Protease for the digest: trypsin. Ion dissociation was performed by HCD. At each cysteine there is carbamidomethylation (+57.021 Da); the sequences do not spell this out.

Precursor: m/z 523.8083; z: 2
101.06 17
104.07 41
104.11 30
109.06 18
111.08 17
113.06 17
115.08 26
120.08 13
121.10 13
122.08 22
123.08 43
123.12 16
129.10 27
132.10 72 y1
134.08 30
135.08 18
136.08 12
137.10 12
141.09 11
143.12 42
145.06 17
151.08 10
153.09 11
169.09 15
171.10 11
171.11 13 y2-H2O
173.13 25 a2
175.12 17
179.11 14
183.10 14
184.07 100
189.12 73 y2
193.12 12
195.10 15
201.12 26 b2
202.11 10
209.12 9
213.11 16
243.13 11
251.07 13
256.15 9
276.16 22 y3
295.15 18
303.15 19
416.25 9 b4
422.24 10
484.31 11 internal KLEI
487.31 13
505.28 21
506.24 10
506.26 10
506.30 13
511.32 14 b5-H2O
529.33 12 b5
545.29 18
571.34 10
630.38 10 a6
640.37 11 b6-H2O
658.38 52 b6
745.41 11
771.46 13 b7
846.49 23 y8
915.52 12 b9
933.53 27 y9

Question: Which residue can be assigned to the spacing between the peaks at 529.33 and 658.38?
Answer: The gap amounts to 129.05; the matching residue is glutamate (E) at residue mass 129.04.

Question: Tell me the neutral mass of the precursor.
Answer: 1045.602 Da = 2 × (m/z − 1.00728).

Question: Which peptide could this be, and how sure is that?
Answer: LSSKLEISGL
Estimated confidence: 0.99

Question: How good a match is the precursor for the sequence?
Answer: The m/z should be 523.8082 in theory, so the error is +0.1 ppm.

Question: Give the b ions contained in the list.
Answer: b2, b4, b5, b6, b7 and b9.

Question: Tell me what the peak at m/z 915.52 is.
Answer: The peak at m/z 915.52 is assigned to b9, which represents the first 9 residues (LSSKLEISG), charge 1+.